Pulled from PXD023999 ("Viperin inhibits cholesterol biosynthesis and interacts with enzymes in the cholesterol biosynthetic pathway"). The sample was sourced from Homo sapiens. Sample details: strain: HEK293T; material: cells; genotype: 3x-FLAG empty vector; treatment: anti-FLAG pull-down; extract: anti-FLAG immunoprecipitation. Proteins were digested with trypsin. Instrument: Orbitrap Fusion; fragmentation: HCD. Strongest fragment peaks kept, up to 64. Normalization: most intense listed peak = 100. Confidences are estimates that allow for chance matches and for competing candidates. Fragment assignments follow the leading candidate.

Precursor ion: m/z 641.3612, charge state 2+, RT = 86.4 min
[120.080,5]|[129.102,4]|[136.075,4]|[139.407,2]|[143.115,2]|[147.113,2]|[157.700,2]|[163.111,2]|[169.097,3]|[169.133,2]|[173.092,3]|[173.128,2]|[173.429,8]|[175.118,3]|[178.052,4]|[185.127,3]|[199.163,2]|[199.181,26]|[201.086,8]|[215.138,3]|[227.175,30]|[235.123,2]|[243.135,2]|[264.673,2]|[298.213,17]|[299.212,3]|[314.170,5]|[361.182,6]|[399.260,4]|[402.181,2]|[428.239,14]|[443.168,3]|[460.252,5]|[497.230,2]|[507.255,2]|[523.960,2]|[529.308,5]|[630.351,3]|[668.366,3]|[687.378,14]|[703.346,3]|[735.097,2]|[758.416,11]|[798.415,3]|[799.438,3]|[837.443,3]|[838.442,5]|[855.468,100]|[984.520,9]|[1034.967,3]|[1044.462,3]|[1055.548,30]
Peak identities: {"y1": 175.118, "y3": 361.182, "y4": 460.252, "y6": 630.351, "y7": 687.378, "y8": 758.416, "y9": 855.468, "y9(2+)": 428.239, "y10": 984.520, "y11": 1055.548, "b2": 227.175, "b3": 298.213, "y9-NH3": 838.442, "a2": 199.181, "int(PA)": 169.097, "int(AE-CO)": 173.092, "int(LA)": 185.127, "int(AE)": 201.086, "int(LAE)": 314.170}
Likeliest peptide: LLAEPAGGLVGER (0.99)
Modified residues: none; Error: -0.8 ppm; Backbone bonds with an ion: 9 of 12; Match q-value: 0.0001; Protein: Inositol-tetrakisphosphate 1-kinase (ITPK1, Q13572); Location: 341-353; Organism: Homo sapiens; Precursor neutral mass: 1280.708 Da; Order not fixed by the main ion series: G8-L9, G11-E12